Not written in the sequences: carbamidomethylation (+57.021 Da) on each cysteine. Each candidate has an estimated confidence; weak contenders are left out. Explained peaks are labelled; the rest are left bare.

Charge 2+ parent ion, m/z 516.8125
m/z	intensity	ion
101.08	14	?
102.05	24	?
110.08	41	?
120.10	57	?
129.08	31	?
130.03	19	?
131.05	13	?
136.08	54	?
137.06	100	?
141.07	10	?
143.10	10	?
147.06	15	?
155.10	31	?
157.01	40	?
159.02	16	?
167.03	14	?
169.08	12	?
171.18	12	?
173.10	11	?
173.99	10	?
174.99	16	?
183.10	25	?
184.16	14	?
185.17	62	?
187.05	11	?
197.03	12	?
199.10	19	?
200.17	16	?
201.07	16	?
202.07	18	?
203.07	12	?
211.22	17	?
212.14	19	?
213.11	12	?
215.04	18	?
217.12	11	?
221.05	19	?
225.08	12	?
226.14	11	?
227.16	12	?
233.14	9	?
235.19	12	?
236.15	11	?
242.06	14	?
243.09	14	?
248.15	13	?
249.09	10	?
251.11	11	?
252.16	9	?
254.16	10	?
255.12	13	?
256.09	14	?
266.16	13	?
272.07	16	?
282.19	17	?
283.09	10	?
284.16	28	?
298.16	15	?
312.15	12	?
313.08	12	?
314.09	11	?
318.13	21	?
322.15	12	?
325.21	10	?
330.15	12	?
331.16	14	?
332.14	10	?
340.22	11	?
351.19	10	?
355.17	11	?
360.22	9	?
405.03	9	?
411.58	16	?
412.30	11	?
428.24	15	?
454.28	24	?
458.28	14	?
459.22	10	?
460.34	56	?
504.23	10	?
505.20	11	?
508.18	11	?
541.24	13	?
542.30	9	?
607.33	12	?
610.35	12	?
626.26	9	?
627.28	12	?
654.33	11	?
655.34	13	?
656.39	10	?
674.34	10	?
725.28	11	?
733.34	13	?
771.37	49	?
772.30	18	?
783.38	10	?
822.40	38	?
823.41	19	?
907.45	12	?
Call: unknown
Measured neutral mass: 1031.610 Da

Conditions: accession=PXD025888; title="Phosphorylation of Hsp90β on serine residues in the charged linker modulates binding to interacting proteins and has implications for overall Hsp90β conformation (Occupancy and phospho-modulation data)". Organism of origin: Homo sapiens. Note that the instrument was Orbitrap Fusion. Expect fragment mass errors of up to 0.5 m/z.